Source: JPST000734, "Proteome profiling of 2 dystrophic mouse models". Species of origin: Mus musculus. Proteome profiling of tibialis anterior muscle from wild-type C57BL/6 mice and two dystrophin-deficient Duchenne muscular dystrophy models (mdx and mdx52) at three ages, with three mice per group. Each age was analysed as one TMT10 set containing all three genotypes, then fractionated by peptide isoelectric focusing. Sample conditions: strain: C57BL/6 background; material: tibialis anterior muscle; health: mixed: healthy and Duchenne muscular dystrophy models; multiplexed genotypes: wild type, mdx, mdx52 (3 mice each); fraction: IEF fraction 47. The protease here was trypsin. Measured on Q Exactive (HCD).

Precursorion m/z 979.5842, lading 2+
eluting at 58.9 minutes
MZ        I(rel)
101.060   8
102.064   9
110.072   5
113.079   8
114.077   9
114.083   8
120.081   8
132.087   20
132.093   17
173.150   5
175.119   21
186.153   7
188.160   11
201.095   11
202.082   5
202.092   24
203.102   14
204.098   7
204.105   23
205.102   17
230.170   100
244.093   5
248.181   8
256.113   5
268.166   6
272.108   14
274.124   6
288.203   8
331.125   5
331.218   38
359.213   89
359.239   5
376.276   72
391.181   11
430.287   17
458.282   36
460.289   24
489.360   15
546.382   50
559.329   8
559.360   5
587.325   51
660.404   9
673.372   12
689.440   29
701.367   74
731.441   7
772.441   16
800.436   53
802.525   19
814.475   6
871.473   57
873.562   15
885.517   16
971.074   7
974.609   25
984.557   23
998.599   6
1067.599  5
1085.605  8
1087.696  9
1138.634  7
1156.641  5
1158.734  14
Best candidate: [TMT6plex]-EVENVAITALE[Methyl]GLK[TMT6plex]
Confidence: 90%
Close rivals: nothing close
Modifications: a TMT 6/10/11-plex tag on the N-terminus, methylation on E11 and a TMT 6/10/11-plex tag on K14; Molecular formula: C82[13C]8H154N18[15N]2O27; Backbone bonds with an ion: 13 of 13; Protein: Creatine kinase S-type, mitochondrial (Ckmt2, Q6P8J7); Taxon: Mus musculus; Residues the ladder does not order: none
Assigned peaks: 376.28 [y1], 489.36 [y2], 546.38 [y3], 689.44 [y4], 802.53 [y5], 873.56 [y6], 974.61 [y7], 1087.70 [y8], 1158.73 [y9], 359.21 [b1], 458.28 [b2], 587.33 [b3], 701.37 [b4], 800.44 [b5], 871.47 [b6], 984.56 [b7], 1085.61 [b8], 1156.64 [b9], 1067.60 [b8-H2O], 1138.63 [b9-H2O], 331.22 [a1], 430.29 [a2], 559.33 [a3], 673.37 [a4], 772.44 [a5], 971.07 [parent-NH3^2], 244.09 [EN internal], 230.17 [cleaved tag]